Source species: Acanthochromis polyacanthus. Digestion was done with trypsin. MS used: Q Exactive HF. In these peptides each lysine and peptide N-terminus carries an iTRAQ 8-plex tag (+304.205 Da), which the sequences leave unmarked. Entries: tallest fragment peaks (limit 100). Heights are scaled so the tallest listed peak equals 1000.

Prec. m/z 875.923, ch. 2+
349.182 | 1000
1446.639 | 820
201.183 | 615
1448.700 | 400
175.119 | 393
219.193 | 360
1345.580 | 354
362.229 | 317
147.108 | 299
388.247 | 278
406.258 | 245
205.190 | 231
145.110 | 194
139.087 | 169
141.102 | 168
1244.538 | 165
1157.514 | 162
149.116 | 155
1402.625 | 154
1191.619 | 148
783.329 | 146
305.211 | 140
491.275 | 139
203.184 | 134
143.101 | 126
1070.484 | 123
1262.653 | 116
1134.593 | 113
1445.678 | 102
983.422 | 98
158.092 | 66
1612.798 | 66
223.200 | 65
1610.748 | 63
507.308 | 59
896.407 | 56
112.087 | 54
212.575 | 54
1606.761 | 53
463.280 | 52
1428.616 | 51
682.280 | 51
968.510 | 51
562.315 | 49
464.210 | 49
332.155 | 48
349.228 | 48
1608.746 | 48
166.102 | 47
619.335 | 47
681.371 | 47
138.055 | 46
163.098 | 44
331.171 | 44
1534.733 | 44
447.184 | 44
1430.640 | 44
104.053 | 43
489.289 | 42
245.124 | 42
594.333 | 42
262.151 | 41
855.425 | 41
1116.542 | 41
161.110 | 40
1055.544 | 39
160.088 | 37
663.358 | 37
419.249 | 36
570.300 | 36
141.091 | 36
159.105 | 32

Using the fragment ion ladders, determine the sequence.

The precursor m/z of 875.923 at charge 2+ translates to a neutral mass of 1749.831 Da.

Here is the y series, read from the C-terminus and starting from water plus a proton (19.018):
y1 175.119: +156.101 = R
y2 262.151: +87.032 = S
y3 349.182: +87.031 = S
y4 464.210: +115.028 = D
y6 682.280: +218.070 = perhaps A + M(+15.99), or M + S (order unknown)
y7 783.329: +101.049 = T
y8 896.407: +113.078 = L/I
y10 1070.484: +174.077 = maybe S + S
y11 1157.514: +87.030 = S
y12 1244.538: +87.024 = S
y13 1345.580: +101.042 = T
Subtract the last y ion from the whole peptide (MH+): 405.26 = T with the terminal +304.21

From a start of one proton (1.007), the b ions read from the N-terminal end:
b1 406.258: +405.251 = T with the terminal +304.21
b2 507.308: +101.050 = T
b3 594.333: +87.025 = S
b4 681.371: +87.038 = S
b6 855.425: +174.054 = perhaps A + C, or S + S (order unknown)
b7 968.510: +113.085 = L/I

Together the steps give TTSS(174.054 Da)LT(218.070 Da)DSSR, with each open stretch written as its mass. L is written for L/I.

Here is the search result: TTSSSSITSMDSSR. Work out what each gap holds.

174.054 = SS (calculated 174.064)
218.070 = SM (calculated 218.073)
Its calculated mass is 1749.836 Da, and the precursor gives 1749.831.

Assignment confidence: confident, 99%
Fragment annotation: y3+ 349.182, y1+ 175.119, y13+ 1345.580, b1+ 406.258, y12+ 1244.538, y11+ 1157.514, y7+ 783.329, whole tag 305.211, y10+ 1070.484, y1-NH3+ 158.092, b2+ 507.308, y8+ 896.407, imm. R-NH3 112.087, y6+ 682.280, b7+ 968.510, y4+ 464.210, y3-NH3+ 332.155, b4+ 681.371, y3-H2O+ 331.171, y4-NH3+ 447.184, imm. M 104.053, b2-H2O+ 489.289, y2-NH3+ 245.124, b3+ 594.333, y2+ 262.151, b6+ 855.425, b4-H2O+ 663.358